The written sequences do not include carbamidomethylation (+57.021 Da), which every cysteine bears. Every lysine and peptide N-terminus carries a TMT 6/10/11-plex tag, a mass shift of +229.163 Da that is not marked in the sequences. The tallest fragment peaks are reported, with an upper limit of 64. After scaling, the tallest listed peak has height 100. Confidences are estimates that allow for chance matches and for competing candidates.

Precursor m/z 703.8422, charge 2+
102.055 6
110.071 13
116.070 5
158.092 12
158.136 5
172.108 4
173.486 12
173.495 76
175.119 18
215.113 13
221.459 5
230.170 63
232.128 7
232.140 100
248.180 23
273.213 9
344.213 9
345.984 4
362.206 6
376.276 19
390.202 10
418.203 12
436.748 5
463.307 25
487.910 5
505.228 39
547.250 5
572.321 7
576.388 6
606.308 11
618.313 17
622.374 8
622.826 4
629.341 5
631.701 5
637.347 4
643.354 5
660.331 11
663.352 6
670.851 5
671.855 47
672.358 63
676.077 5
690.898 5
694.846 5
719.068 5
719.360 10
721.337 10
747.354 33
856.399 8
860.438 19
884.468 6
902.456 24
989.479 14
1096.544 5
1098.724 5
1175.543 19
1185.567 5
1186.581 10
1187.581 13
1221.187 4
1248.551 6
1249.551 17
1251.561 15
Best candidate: CDLELEAN[+0.9840]GR, confident, 99%
Modifications: deamidation on N8
Error: -0.8 ppm
Bond coverage: 8 of 9
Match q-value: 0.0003
Measured neutral mass: 1405.670 Da
Residues the ladder does not order: A7-N8
Fragment matches:
y1 +R: 175.119
y2 +G: 232.140
y4 +AN[+0.9840]: 418.203
y5 +E: 547.250
y6 +L: 660.331
y8 +LE: 902.456
b1 +C: 390.202
b2 +D: 505.228
b3 +L: 618.313
b4 +E: 747.354
b5 +L: 860.438
b6 +E: 989.479
b8 +AN[+0.9840]: 1175.543
y1-NH3: 158.092
y2-NH3: 215.113
a1: 362.206
a4: 719.360
immonium E: 102.055
whole tag: 230.170

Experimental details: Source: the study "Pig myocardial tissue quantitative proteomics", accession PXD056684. The sample is from Sus scrofa domesticus. Conditions of this sample: strain: Large White; material: myocardial tissue. Peptides were produced with trypsin as the protease. Peptides were fragmented with HCD and the spectra were recorded on Orbitrap Fusion.